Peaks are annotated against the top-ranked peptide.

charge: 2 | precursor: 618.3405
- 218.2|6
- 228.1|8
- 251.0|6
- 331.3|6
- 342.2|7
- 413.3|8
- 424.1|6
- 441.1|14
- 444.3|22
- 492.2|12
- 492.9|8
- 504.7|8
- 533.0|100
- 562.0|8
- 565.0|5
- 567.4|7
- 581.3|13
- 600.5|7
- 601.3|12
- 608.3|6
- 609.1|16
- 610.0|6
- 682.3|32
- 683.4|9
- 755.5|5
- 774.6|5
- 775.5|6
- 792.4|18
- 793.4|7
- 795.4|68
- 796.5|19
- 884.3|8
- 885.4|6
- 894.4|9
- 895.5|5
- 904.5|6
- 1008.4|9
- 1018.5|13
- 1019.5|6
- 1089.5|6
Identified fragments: {"y2": 218.2, "b2": 228.1, "b3": 342.2, "a4": 413.3, "b4-NH3": 424.1, "b4": 441.1, "y4": 444.3, "y9^2": 504.7, "y10^2": 562.0, "y5": 581.3, "precursor-H2O^2": 609.1, "y6": 682.3, "y6 iso1": 683.4, "b7-NH3": 775.5, "b7": 792.4, "b7 iso1": 793.4, "y7": 795.4, "y7 iso1": 796.5, "y8": 894.4, "y8 iso1": 895.5, "y9": 1008.4, "b9": 1018.5, "b9 iso1": 1019.5, "b10": 1089.5}
Candidate sequences:
  LNNVITHPEAK [99%]
Chemical formula: C54H90N16O17
Monoisotopic mass: 1234.6670 Da
Error: -0.4 ppm
Explained intensity: 61%
Neutral mass: 1234.666 Da
Order not fixed by the main ion series: P8-E9

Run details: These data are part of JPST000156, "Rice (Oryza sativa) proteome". Material from Oryza sativa was analysed. Experimental condition: material: undifferentiated cultured cells; extract: tryptic digest. The digestion used trypsin. The mass spectrometer used for acquisition was LTQ Orbitrap. Fragment tolerance: 0.5 m/z.